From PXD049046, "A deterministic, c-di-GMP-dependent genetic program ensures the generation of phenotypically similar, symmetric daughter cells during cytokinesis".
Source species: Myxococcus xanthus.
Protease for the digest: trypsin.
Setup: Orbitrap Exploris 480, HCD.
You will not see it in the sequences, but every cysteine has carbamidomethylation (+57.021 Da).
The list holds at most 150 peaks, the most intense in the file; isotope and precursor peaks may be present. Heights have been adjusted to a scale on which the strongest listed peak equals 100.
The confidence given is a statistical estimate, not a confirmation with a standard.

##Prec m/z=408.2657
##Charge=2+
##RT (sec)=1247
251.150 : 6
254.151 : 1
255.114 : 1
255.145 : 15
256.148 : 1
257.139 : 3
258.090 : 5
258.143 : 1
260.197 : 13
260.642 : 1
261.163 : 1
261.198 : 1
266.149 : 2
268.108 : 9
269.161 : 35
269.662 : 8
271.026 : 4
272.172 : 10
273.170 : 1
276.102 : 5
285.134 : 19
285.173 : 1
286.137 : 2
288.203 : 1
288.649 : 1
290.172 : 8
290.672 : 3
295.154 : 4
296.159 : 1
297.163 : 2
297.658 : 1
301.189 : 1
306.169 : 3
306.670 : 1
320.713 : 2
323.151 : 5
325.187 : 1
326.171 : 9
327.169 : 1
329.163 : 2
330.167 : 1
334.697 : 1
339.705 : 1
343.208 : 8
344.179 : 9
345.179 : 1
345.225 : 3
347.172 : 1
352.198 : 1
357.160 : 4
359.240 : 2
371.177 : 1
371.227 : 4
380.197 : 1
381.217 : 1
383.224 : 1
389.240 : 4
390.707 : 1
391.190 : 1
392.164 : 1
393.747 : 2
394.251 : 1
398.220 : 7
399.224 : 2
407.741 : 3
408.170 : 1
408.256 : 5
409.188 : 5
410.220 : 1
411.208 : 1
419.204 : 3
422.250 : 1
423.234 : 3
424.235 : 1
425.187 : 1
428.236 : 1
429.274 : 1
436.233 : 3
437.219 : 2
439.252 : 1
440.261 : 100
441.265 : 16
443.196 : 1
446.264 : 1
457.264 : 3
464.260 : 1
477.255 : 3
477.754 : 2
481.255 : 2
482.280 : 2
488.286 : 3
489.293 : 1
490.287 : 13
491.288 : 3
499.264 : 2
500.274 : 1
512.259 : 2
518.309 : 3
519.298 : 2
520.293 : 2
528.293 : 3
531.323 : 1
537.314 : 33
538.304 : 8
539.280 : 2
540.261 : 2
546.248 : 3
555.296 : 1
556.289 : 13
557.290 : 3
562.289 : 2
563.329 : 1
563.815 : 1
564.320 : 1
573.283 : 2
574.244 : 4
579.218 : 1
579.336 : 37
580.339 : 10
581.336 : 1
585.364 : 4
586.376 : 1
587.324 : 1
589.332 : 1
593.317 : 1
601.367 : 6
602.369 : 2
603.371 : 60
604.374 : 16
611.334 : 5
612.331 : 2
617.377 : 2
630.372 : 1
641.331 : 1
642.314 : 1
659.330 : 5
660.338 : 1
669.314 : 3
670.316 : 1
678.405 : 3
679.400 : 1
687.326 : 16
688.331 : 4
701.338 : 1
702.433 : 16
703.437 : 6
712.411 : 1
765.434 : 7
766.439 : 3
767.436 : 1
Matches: {"LVLTELK": 0.95}
Modified residues: none | Elemental formula: C38H70N8O11 | Theoretical neutral mass: 814.5164 Da | Bonds covered: 5 of 6 | Protein: Mutual gliding-motility protein MglA (mglA, Q1DB04) | Measured neutral mass: 814.517 Da | Order not shown by the fragments: L6-K7
Fragment annotation: y2 260.197 | y2 M+1 261.198 | y6-NH3++ 343.208 | y3-H2O 371.227 | y3 389.240 | y4 490.287 | y4 M+1 491.288 | y5-H2O 585.364 | y5 603.371 | y5 M+1 604.374 | y6 702.433 | y6 M+1 703.437
Likely interfering peptide: FHLTGMPPAPR/3 at m/z 408.55, with y2 272.172 | b2 285.134 | b3 398.220 | y4 440.261 | b4 499.264 | y5 537.314 | b5 556.289 | b6 687.326